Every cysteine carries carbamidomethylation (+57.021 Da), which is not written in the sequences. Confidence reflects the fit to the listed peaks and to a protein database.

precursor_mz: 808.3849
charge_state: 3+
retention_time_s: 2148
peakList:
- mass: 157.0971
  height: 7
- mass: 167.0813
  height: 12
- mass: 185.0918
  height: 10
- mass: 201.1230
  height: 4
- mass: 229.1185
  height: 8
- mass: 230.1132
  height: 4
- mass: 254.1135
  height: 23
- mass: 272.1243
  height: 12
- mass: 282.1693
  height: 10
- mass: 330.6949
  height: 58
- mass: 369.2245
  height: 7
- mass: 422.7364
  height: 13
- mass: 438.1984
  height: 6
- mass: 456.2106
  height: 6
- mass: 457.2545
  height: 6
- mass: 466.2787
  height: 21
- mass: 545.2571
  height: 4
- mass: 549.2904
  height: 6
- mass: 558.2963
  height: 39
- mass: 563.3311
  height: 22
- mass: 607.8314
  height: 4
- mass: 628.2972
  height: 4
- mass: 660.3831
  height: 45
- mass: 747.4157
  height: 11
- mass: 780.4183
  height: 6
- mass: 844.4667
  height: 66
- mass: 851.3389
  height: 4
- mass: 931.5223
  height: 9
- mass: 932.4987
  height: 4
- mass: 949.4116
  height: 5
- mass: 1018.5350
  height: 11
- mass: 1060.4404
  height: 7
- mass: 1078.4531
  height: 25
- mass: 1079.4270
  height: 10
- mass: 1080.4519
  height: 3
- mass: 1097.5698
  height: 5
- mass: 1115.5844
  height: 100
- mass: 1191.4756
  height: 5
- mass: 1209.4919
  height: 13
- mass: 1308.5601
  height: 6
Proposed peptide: VETQSTSSEEMVPSSPSPPPPPR - very strong, 99%
PTMs: none | Chemical formula: C102H163N27O39S | Theoretical neutral mass: 2422.1322 Da | Precursor neutral mass: 2422.133 Da | Order not shown by the fragments: V1-E2, T3-S5, T6-E9, P21-R23
Annotated peaks:
- 369.2245: y3
- 466.2787: y4
- 563.3311: y5
- 282.1693: y5 2+
- 660.3831: y6
- 330.6949: y6 2+
- 747.4157: y7
- 844.4667: y8
- 422.7364: y8 2+
- 1018.5350: y10
- 1115.5844: y11
- 558.2963: y11 2+
- 607.8314: y12 2+
- 229.1185: b2
- 545.2571: b5
- 949.4116: b9
- 1078.4531: b10
- 1209.4919: b11
- 1308.5601: b12
- 1097.5698: y11-H2O
- 549.2904: y11-H2O 2+
- 628.2972: b6-H2O
- 1060.4404: b10-H2O
- 1191.4756: b11-H2O
- 201.1230: a2
- 157.0971: PS-CO internal
- 167.0813: PS-H2O internal
- 185.0918: PS internal
- 230.1132: TQ internal
- 254.1135: PSS-H2O internal
- 272.1243: PSS internal
- 456.2106: PSSPS internal

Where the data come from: Sample: Homo sapiens. Fragment ions were generated by HCD.